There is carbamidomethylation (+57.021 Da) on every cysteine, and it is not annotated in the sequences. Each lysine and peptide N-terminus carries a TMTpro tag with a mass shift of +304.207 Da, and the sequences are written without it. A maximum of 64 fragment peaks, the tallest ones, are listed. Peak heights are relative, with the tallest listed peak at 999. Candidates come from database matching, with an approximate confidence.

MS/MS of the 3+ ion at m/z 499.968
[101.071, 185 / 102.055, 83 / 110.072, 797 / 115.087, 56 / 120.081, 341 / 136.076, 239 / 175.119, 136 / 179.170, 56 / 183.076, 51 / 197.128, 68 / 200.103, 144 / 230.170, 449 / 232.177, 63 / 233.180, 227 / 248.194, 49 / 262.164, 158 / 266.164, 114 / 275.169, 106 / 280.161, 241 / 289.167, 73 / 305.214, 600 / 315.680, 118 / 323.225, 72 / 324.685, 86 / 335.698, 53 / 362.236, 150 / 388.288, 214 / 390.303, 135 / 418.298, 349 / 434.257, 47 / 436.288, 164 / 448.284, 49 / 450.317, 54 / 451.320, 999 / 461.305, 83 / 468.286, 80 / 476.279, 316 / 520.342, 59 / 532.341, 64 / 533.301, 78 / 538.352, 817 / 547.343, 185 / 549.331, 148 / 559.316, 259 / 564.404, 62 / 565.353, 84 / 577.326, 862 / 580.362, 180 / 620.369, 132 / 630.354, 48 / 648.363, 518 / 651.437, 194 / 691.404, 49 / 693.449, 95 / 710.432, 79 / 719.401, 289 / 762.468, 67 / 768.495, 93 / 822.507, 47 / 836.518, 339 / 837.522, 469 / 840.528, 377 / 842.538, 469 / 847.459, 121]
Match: GNTAAQLSK, 99%
Modified residues: only the fixed ones | Chemical formula: C52[13C]14H114N14[15N]4O20 | Calculated mass: 1496.8808 Da | Explained intensity: 44% | Source protein: Leukocyte elastase inhibitor (SERPINB1, P30740) | Position in protein: 48-56 | Observed mass: 1496.882 Da | Order not fixed by the main ion series: none
Marked peaks: 451.320 (y1+), 577.326 (b3+), 538.352 (y2+), 305.214 (cleaved tag), 648.363 (b4+), 476.279 (b2+), 719.401 (b5+), 559.316 (b3-H2O+), 651.437 (y3+), 101.071 (Imm-Q), 362.236 (b1+), 549.331 (a3+), 620.369 (a4+), 847.459 (b6+), 762.468 (y4-NH3+), 520.342 (y2-H2O+), 691.404 (a5+), 448.284 (a2+), 630.354 (b4-H2O+)

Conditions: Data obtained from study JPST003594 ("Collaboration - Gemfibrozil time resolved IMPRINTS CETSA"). The sample was taken from Homo sapiens. Conditions of this sample: strain: PC3; fraction: 12. Digestion protease: trypsin. Spectra were recorded on Q Exactive using HCD fragmentation.